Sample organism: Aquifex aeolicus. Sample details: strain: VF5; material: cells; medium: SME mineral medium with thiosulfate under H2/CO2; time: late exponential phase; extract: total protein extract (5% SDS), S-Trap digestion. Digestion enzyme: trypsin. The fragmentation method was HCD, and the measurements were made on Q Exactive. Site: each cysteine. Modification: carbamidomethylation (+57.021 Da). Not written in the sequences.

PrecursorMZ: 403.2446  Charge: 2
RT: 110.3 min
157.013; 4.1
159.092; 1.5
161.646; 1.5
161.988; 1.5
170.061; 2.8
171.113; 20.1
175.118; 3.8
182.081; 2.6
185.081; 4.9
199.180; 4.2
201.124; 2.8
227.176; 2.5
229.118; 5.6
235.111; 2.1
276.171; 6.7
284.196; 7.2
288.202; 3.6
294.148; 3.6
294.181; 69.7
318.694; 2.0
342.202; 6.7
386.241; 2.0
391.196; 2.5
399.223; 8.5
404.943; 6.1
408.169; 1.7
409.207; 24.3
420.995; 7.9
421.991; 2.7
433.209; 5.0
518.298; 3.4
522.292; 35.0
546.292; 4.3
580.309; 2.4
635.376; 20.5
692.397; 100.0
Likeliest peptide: LGILDFK
Certainty: 0.99
Formula: C39H64N8O10
Precursor mass error: +0.1 ppm
Matched intensity: 82%
Bonds covered: 5 of 6
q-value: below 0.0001
Species: Aquifex aeolicus
Observed mass: 804.475 Da
Order taken from the database: F6-K7
Peak labels: 171.113 -> b2 | 199.180 -> int. IL-28 | 201.124 -> int. LD-28 | 227.176 -> int. IL | 229.118 -> int. LD | 276.171 -> y2-18 | 284.196 -> b3 | 294.181 -> y2 | 342.202 -> int. ILD | 391.196 -> y3-18 | 399.223 -> int. GILD | 409.207 -> y3 | 522.292 -> y4 | 635.376 -> y5 | 692.397 -> y6